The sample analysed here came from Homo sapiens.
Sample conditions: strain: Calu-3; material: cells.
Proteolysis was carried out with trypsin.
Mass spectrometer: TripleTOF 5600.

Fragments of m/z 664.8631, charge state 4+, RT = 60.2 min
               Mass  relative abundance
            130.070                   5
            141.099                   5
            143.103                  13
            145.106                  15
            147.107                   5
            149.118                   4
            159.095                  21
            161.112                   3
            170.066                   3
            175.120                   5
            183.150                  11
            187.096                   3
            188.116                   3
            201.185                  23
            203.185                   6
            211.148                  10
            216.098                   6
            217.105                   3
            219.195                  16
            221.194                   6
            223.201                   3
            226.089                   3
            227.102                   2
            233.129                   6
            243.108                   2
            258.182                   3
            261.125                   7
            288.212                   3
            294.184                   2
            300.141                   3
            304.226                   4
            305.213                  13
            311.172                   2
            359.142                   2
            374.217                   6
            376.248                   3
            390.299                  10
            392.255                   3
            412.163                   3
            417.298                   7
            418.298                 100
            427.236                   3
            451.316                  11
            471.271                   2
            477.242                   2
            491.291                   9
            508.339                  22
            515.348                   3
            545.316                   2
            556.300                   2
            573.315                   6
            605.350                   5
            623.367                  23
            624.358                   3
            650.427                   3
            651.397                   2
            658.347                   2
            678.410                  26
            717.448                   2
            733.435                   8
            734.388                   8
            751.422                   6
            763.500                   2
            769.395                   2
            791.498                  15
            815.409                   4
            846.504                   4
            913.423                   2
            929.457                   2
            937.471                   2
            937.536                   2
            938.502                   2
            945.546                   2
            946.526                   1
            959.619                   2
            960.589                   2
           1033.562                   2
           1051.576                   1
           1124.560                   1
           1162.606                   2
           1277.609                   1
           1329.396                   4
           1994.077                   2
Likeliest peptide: [iTRAQ8plex]-IPYLPITNFNQNWQDGK[iTRAQ8plex] (confidence 99%)
Modified residues: an iTRAQ 8-plex tag on the N-terminus and an iTRAQ 8-plex tag on K17
Chemical formula: C109[13C]14H186N30[15N]2O33
Precursor mass error: -1.4 ppm
Share of listed intensity explained: 46%
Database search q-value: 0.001
Residues the ladder does not order: P5-W13
Matched peaks: b1 (418.298) | b3 (678.410) | y3 (623.367) | y2 (508.339) | b4 (791.498) | intact tag (305.213) | y1 (451.316) | a1 (390.299) | internal PY (261.125) | internal PY-CO (233.129) | y4 (751.422) | internal TN (216.098) | y3-H2O (605.350) | b2 (515.348) | internal NQ (243.108) | a4 (763.500)